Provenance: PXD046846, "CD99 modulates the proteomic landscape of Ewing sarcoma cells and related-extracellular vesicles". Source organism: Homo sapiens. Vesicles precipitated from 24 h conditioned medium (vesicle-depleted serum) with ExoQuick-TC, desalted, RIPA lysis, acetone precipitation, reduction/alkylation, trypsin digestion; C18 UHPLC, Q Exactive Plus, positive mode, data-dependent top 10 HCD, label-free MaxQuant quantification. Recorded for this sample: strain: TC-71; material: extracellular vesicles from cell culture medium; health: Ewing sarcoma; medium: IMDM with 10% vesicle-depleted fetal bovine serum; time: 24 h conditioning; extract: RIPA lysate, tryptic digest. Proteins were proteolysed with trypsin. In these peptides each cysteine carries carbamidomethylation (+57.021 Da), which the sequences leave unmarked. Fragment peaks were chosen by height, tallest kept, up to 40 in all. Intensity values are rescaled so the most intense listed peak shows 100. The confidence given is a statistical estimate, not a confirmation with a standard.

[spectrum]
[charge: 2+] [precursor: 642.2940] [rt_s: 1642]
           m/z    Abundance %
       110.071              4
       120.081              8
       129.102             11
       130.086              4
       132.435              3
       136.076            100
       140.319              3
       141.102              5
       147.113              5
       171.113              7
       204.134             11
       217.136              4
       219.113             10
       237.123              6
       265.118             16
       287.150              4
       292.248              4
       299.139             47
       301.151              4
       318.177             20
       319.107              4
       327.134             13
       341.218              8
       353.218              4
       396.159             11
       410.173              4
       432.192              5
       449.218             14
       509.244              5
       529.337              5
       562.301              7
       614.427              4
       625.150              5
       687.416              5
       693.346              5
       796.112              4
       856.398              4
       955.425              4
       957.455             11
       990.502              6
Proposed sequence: unassigned
Observed mass: 1282.573 Da